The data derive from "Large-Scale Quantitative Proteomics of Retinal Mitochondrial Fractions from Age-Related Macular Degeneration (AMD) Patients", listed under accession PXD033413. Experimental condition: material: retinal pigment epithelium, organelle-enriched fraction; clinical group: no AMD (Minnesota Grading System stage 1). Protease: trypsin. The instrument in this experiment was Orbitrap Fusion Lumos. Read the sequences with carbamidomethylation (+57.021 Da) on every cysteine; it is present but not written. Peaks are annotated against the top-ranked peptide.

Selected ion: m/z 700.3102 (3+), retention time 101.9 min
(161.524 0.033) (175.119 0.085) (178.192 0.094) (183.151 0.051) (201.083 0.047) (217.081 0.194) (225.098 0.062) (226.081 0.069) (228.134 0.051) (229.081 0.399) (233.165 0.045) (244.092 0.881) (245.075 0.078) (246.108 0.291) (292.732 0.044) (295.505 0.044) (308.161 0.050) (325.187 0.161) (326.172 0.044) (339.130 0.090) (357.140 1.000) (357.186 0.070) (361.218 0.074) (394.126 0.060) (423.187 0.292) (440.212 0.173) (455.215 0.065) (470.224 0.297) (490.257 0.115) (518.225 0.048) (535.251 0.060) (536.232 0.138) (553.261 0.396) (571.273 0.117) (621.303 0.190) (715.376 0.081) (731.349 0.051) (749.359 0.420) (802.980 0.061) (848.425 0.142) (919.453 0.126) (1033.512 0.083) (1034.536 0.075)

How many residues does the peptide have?
It contains 18 residues.

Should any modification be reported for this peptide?
Modifications to report: none.

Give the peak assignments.
175.119 [y1] | 217.081 [a2] | 245.075 [b2] | 361.218 [y3] | 394.126 [YDD internal] | 490.257 [y4] | 621.303 [y5] | 731.349 [y6-H2O] | 749.359 [y6] | 848.425 [y7] | 919.453 [y8] | 1033.512 [y9]

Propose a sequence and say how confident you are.
DEYDDLSDLNAVQMESVR (confident)

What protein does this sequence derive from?
Membrane-associated progesterone receptor component 2 (PGRMC2, O15173), residues 167 to 184.

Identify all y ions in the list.
y1, y3, y4, y5, y6, y7, y8 and y9.